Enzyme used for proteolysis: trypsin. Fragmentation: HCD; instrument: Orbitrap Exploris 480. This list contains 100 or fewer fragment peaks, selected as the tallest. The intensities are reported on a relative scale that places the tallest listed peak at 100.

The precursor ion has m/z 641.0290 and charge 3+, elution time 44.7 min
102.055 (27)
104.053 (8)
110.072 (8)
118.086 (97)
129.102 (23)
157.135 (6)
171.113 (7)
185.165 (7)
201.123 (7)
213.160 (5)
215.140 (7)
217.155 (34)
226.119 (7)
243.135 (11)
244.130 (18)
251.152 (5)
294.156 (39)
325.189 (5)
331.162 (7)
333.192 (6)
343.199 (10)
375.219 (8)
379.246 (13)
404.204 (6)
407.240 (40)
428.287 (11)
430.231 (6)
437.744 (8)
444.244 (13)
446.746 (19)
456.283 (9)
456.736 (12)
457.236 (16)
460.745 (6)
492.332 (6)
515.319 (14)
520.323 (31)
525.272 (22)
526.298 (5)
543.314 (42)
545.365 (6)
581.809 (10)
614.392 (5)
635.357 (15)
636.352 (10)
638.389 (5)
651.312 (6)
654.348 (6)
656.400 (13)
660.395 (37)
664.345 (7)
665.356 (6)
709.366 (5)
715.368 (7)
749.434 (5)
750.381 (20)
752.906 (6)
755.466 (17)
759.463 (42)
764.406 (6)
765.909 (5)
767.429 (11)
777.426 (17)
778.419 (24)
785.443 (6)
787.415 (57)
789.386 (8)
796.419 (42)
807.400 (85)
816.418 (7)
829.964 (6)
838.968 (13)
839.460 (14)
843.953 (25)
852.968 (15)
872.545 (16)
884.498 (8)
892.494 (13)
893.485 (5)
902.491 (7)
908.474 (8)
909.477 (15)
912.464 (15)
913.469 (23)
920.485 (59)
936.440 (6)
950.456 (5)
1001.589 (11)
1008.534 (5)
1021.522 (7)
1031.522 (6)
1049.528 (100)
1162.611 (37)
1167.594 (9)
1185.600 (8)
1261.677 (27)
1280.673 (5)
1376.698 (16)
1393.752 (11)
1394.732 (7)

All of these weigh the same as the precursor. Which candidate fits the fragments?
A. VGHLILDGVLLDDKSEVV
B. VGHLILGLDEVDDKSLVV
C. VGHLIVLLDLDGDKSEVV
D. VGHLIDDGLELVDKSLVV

Answer: D

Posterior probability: 99%
Assignments:
* 102.055 = E immonium
* 110.072 = H immonium
* 118.086 = y1
* 129.102 = a2
* 171.113 = int GL
* 185.165 = int LV-CO
* 201.123 = int SL
* 213.160 = int LV
* 215.140 = int LE-CO
* 217.155 = y2
* 243.135 = int LE
* 244.130 = int DK
* 251.152 = int HL
* 294.156 = b3
* 331.162 = int DKS
* 343.199 = int VDK
* 379.246 = a4
* 404.204 = b8 2+
* 407.240 = b4
* 428.287 = int KSLV
* 430.231 = int VDKS
* 444.244 = int DKSL
* 456.283 = int LVDK
* 460.745 = b9 2+
* 492.332 = a5
* 520.323 = b5
* 525.272 = b10 2+
* 543.314 = y15 3+
* 545.365 = y5
* 581.809 = b11 2+
* 635.357 = b6
* 660.395 = y6
* 750.381 = b7
* 752.906 = b14 2+
* 759.463 = y7
* 787.415 = b15-H2O 2+
* 789.386 = b8-H2O
* 796.419 = b15 2+
* 807.400 = b8
* 843.953 = b16-H2O 2+
* 852.968 = b16 2+
* 872.545 = y8
* 892.494 = a9
* 893.485 = b17-H2O 2+
* 902.491 = b17 2+
* 920.485 = b9
* 1001.589 = y9
* 1031.522 = b10-H2O
* 1049.528 = b10
* 1162.611 = b11
* 1261.677 = b12
* 1376.698 = b13